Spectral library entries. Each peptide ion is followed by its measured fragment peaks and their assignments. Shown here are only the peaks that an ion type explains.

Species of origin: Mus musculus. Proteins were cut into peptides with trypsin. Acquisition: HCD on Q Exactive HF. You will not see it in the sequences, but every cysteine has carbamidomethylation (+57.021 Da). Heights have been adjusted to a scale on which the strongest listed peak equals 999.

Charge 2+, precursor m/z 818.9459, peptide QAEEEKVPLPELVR
175.119 153 y1
200.102 55 b2
259.092 64 internal-EE
329.142 46 b3
441.161 47 b4-NH3
561.304 49 b10(2+)
613.366 92 y5
715.320 46 b6
796.383 60 b7-H2O
797.367 164 b7-NH3
809.944 275 prec-H2O(2+)
810.438 397 prec-NH3(2+)
814.396 113 b7
823.502 999 y7
922.573 263 y8
1050.675 121 y9
1179.697 59 y10
1308.730 91 y11
1437.769 49 y12
Certainty: 99%

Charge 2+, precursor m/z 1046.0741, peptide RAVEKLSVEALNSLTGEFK
147.113 175 y1
294.182 654 y2
405.211 121 y3-H2O
456.258 308 b4
480.247 686 y4
581.295 548 y5
584.350 154 b5
669.438 113 a6
690.397 116 b13-H2O(2+)
694.379 158 y6
697.437 243 b6
781.405 411 y7
784.460 134 b7
883.535 270 b8
895.458 287 y8
899.490 665 b17(2+)
973.022 197 b18(2+)
973.525 267 b18(2+) iso1
1012.581 472 b9
1037.068 539 prec-H2O(2+)
1037.565 999 prec-NH3(2+)
1079.573 282 y10
1083.608 209 b10
1196.689 362 b11
1208.607 252 y11
1310.733 335 b12
1394.707 310 y13
1397.765 119 b13
1510.862 527 b14
1593.881 205 b15-H2O
1611.903 189 b15
1635.900 227 y15
1668.907 195 b16
1797.974 479 b17
Certainty: 99%

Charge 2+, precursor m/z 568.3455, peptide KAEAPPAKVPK
84.081 607 K-NH3 immonium
101.108 69 a1
129.102 748 y1-H2O
130.086 37 y1-NH3
147.113 154 y1
182.129 22 b2-H2O
183.112 50 b2-NH3
200.139 81 b2
226.155 260 y2-H2O
244.166 999 y2
266.151 33 internal-APP
297.193 35 internal-PAK
311.172 38 b3-H2O
329.180 72 b3
343.236 82 y3
368.741 46 y7(2+)
372.225 40 a4
382.209 34 b4-H2O
383.190 23 b4-NH3
394.246 263 internal-PPAK
396.260 48 internal-PAKV
400.220 178 b4
437.762 36 b9-H2O(2+)
446.766 70 b9(2+)
493.315 162 internal-PPAKV
504.299 43 y10(2+)
559.335 42 prec-H2O(2+)
559.833 69 prec-NH3(2+)
639.419 43 y6
665.362 73 b7
736.473 447 y7
793.463 114 b8
807.511 124 y8
864.530 72 a9
874.517 194 b9-H2O
892.526 341 b9
918.541 21 y9-H2O
936.547 96 y9
1007.589 146 y10
Certainty: 99%

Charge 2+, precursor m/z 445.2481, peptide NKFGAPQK
70.066 153 P immonium
84.045 42 Q-NH3 immonium
84.081 420 K-NH3 immonium
87.056 57 a1
120.081 38 F immonium
129.102 999 y1-H2O
130.086 138 y1-NH3
147.113 234 y1
225.135 50 b2-H2O
226.119 470 b2-NH3
243.146 174 b2
258.143 34 y2-NH3
372.225 434 y3
373.184 59 b3-NH3
388.227 79 y7(2+)
390.212 123 b3
436.738 152 prec-NH3(2+)
443.262 38 y4
500.284 262 y5
518.271 82 b5
647.349 356 y6
Certainty: 99%